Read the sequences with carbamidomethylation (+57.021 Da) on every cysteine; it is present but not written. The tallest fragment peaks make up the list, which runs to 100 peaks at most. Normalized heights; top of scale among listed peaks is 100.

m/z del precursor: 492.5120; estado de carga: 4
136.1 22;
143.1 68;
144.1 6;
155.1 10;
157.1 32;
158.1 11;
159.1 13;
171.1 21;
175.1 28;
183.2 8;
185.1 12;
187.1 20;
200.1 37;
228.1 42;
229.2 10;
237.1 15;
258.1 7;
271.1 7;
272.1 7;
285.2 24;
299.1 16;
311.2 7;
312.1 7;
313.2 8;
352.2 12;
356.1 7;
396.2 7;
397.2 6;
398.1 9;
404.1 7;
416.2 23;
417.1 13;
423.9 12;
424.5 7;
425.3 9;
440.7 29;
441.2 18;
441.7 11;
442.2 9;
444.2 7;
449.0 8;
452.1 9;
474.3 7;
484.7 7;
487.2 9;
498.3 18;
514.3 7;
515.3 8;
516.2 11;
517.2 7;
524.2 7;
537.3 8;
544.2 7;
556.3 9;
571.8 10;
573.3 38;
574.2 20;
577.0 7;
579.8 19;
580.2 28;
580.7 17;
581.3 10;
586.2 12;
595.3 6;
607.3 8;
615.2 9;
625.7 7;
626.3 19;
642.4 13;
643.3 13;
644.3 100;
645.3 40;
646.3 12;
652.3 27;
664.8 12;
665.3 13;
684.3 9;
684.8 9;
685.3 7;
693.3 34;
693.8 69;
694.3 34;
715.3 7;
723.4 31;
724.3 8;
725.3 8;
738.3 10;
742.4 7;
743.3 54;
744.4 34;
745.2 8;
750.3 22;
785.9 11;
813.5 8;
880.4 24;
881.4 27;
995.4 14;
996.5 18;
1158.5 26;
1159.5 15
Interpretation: GLNLALGGIYDHVAGGFHR
Conf.: 0.99
PTMs: none
Elemental formula: C89H135N27O24
Theoretical neutral mass: 1966.0173 Da
Matched intensity: 48%
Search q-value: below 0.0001
Protein: Spermatogenesis-associated protein 20-like TRX domain-containing protein (Tery_0863, Q117Q5)
Protein positions: 232-250
Taxon: Trichodesmium erythraeum
Measured neutral mass: 1966.019 Da
Stretches of unproven order: G1-L2, G8-I9, G16-F17
Ion assignments: y1 = 175.1, y2 = 312.1, y4 = 516.2, y5 = 573.3, y6 = 644.3, y7 = 743.3, y8 = 880.4, y8^2 = 440.7, y9 = 995.4, y10 = 1158.5, y10^2 = 580.2, y12^2 = 665.3, y13^2 = 693.8, y14^2 = 750.3, y15^2 = 785.9, b2 = 171.1, b3 = 285.2, b10^2 = 487.2, b11^2 = 544.2, y1-H2O = 157.1, y6-H2O = 626.3, y7-H2O = 725.3, b9-H2O^2 = 396.2, a2 = 143.1, y9^2 or y4-H2O = 498.3, immonium Y = 136.1, y6+i = 645.3, y7+i = 744.4, y10+i = 1159.5

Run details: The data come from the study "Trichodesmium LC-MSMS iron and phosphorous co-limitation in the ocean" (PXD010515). Sample organism: Trichodesmium erythraeum IMS101. Recorded for this sample: strain: IMS101. The enzyme used for digestion was trypsin. The data come from Orbitrap Fusion. MS2 resolution: low (0.5 m/z tolerance).